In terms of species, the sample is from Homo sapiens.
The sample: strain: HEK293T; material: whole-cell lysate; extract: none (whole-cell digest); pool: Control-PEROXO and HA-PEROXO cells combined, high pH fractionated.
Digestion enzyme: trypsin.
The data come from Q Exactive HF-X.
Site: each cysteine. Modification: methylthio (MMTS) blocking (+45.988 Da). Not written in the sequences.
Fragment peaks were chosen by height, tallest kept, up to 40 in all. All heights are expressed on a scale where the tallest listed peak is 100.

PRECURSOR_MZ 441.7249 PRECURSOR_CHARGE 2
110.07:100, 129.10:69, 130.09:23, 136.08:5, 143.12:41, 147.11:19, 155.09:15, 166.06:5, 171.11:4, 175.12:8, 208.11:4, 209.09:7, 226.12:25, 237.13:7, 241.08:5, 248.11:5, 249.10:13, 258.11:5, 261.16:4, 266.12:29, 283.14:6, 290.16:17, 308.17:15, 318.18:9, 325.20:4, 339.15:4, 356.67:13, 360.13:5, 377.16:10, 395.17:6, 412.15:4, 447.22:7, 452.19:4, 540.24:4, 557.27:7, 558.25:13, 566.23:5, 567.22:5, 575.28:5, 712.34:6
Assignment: AVHQEGNK - 99%
Modified residues: none
Calculated mass: 881.4355 Da
Precursor mass error: -0.3 ppm
Bond coverage: 6 of 7
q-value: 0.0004
Source protein: T-complex protein 1 subunit theta (CCT8, P50990)
Species: Homo sapiens
Precursor neutral mass: 881.435 Da
Order not shown by the fragments: A1-V2
Peak identities:
147.11: y1
261.16: y2
318.18: y3
447.22: y4
575.28: y5
712.34: y6
356.67: y6^2
171.11: b2
308.17: b3
283.14: b5^2
129.10: y1-18
130.09: y1-17
557.27: y5-18
558.25: y5-17
290.16: b3-18
143.12: a2
237.13: VH internal
258.11: QE internal
266.12: HQ internal
377.16: HQE-18 internal
395.17: HQE internal
452.19: HQEG internal
110.07: imm(H)